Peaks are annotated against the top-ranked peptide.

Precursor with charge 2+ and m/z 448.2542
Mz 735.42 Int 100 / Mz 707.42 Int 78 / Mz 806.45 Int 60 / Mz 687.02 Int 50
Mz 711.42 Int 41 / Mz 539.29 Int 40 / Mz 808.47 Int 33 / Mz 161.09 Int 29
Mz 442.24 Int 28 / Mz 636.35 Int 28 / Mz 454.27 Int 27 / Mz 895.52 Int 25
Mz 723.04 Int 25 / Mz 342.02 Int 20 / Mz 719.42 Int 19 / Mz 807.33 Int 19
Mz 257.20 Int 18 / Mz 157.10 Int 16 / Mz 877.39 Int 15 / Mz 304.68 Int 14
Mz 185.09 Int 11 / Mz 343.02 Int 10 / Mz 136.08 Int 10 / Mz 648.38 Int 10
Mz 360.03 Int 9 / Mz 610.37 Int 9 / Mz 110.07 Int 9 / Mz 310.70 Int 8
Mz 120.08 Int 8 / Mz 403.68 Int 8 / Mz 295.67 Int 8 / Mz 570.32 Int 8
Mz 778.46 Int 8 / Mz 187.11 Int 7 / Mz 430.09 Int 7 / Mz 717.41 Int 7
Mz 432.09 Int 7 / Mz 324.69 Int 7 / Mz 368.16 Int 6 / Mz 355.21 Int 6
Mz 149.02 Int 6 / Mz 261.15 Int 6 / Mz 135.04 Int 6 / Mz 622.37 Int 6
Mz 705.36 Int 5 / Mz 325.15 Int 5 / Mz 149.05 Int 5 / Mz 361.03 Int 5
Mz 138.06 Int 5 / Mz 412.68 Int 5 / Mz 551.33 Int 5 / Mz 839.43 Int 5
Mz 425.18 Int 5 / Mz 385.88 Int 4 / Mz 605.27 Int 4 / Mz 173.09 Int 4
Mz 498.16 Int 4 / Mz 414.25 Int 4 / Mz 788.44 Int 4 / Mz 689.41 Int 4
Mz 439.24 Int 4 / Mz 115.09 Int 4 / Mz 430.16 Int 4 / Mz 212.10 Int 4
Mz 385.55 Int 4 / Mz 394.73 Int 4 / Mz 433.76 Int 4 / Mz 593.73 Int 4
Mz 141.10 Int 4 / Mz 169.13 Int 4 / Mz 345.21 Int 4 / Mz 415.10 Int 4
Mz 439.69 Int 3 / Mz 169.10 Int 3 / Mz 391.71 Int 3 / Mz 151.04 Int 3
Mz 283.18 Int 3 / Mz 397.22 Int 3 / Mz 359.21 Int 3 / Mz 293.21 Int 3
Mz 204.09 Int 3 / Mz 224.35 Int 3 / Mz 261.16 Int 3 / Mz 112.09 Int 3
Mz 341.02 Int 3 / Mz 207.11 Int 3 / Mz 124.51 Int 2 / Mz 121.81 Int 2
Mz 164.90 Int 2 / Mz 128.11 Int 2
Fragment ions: 161.09 = y2+, 454.27 = y5+, 610.37 = y6+, 711.42 = y7+, 808.47 = y8+, 185.09 = b2+, 442.24 = b4+, 539.29 = b5+, 636.35 = b6+, 735.42 = b7+, 806.45 = b8+, 261.15 = b5-H2O++, 717.41 = b7-H2O+, 359.21 = b7-H2O++, 788.44 = b8-H2O+, 394.73 = b8-H2O++, 157.10 = a2+, 414.25 = a4+, 707.42 = a7+, 778.46 = a8+, 439.24 = parent-H2O++, 648.38 = internal PTRPPV, 112.09 = immonium R-NH3
Shortlist:
* SPTRPPVAA (99%)
Mods: none
Formula: C39H66N12O12
Monoisotopic mass: 894.4923 Da
Bonds covered: 8 of 8
Neutral mass: 894.494 Da

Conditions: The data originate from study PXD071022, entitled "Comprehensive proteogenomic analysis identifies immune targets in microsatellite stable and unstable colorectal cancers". Sample origin: Homo sapiens. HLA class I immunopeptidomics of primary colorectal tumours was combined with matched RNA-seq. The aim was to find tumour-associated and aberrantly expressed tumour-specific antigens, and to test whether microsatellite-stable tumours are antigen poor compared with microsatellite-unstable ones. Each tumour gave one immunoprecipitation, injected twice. Experimental condition: material: primary tumor tissue (colon); clinical group: colorectal adenocarcinoma; extract: HLA class I peptides (W6/32 immunoprecipitation). No protease was used to prepare these peptides. Instrument of acquisition: Orbitrap Ascend.